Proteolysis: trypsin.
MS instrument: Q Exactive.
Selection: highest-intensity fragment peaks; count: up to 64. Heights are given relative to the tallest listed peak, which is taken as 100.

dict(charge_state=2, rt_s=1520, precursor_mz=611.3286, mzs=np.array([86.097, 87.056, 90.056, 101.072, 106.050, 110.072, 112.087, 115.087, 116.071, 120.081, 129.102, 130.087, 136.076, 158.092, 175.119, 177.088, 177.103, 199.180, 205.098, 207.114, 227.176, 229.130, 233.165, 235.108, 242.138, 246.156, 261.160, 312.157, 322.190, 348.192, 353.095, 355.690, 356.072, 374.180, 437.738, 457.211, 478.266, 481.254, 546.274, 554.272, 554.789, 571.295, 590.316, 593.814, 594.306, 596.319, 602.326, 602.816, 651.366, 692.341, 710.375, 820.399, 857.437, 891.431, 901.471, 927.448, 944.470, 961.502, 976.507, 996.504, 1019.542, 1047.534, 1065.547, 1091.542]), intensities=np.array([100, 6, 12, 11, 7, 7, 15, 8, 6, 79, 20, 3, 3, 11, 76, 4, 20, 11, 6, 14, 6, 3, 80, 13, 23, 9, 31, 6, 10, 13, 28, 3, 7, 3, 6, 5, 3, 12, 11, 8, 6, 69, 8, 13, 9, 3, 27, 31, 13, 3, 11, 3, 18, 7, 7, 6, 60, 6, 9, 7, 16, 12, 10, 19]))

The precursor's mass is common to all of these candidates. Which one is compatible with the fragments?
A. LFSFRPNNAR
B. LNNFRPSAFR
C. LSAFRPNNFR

Candidate A: LFSFRPNNAR.

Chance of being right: 99%
Assignments:
* 86.10 = imm L/I
* 87.06 = imm N
* 112.09 = imm R-17
* 120.08 = imm F
* 158.09 = y1-17
* 175.12 = y1
* 207.11 = internal FS-28
* 229.13 = y2-17
* 233.17 = a2
* 235.11 = internal FS
* 246.16 = y2
* 261.16 = b2
* 348.19 = b3
* 355.69 = y6-17^2+
* 437.74 = y7^2+
* 457.21 = y4-17
* 481.25 = y8^2+
* 546.27 = y9-17^2+
* 554.27 = y5-17
* 554.79 = y9^2+
* 571.30 = y5
* 602.33 = p-18^2+
* 602.82 = p-17^2+
* 651.37 = b5
* 710.38 = y6-17
* 857.44 = y7-17
* 944.47 = y8-17
* 961.50 = y8
* 976.51 = b8
* 1019.54 = a9
* 1047.53 = b9
* 1091.54 = y9-17